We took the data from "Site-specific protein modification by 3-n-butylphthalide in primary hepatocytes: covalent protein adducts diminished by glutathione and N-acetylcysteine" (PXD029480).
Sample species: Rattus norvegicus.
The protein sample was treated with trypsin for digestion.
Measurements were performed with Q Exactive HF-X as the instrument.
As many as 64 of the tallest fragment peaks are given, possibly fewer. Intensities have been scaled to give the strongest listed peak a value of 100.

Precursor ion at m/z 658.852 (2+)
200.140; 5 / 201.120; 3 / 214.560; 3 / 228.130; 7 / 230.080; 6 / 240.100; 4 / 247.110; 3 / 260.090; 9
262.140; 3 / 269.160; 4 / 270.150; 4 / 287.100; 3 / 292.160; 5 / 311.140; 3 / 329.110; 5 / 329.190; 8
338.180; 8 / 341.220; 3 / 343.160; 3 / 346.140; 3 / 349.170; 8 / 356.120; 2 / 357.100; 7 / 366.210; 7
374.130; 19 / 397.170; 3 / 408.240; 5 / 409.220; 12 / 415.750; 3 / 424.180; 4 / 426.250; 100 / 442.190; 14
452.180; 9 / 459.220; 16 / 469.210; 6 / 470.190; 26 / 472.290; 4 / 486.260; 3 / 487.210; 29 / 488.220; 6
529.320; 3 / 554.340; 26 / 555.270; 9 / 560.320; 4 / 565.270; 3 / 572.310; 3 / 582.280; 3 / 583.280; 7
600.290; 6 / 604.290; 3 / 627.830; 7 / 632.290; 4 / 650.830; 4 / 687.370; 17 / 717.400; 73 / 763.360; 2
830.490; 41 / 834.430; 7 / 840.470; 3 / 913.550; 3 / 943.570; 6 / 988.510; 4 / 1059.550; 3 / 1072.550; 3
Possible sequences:
- SGDNLIYKPPGR - high
Elemental formula: C58H93N17O18
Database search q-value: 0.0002
Protein's organism: Rattus norvegicus
Cleavage: one end was not made by the enzyme
Assigned peaks: 329.190 = y3 | 426.250 = y4 | 554.340 = y5 | 717.400 = y6 | 830.490 = y7 | 415.750 = y7++ | 943.570 = y8 | 472.290 = y8++ | 529.320 = y9++ | 260.090 = b3 | 374.130 = b4 | 487.210 = b5 | 600.290 = b6 | 763.360 = b7 | 988.510 = b9 | 409.220 = y4-NH3 | 356.120 = b4-H2O | 357.100 = b4-NH3 | 469.210 = b5-H2O | 470.190 = b5-NH3 | 582.280 = b6-H2O | 583.280 = b6-NH3 | 459.220 = a5 | 287.100 = int. GDN | 341.220 = int. NLI | 343.160 = int. DNL